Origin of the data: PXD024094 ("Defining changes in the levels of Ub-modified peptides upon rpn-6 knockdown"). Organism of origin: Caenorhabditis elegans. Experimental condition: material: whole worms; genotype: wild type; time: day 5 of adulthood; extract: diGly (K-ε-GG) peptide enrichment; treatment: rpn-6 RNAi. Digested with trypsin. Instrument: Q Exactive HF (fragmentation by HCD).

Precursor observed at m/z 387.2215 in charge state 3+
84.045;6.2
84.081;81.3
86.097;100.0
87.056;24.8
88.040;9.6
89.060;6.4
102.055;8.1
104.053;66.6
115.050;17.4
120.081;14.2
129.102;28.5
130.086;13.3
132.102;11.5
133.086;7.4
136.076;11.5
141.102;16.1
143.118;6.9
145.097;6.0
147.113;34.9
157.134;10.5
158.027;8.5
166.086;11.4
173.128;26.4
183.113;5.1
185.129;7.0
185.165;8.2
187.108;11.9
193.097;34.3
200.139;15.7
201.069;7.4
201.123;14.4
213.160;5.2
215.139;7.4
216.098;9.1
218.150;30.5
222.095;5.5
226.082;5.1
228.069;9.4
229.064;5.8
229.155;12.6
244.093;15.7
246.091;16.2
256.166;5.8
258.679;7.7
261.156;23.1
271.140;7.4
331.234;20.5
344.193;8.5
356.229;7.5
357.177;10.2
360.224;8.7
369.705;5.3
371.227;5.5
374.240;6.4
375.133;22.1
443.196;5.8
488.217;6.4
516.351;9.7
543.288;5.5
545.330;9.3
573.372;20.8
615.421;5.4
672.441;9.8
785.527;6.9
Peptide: MNELVK[+114.0429]IAK
How sure: 0.99
Modified residues: a diglycine remnant of ubiquitin on K6
Monoisotopic mass: 1158.6431 Da
Mass error: -0.4 ppm
Matched intensity: 56%
Cleavages seen: 7 of 8
Protein: 26S proteasome non-ATPase regulatory subunit 4 (rpn-10, O61742)
Taxon: Caenorhabditis elegans
Order taken from the database: M1-N2
Peak annotations: imm L/I at 86.097; imm K-NH3 at 84.081; imm M at 104.053; y1 at 147.113; y2 at 218.150; y1-H2O at 129.102; imm N at 87.056; b3 at 375.133; y4 at 573.372; y3 at 331.234; b2 at 246.091; y2-H2O at 200.139; y2-NH3 at 201.123; y1-NH3 at 130.086; int. NEL at 357.177; y5 at 672.441; imm E at 102.055; y6 at 785.527; b4 at 488.217; imm E-H2O at 84.045; b2-NH3 at 229.064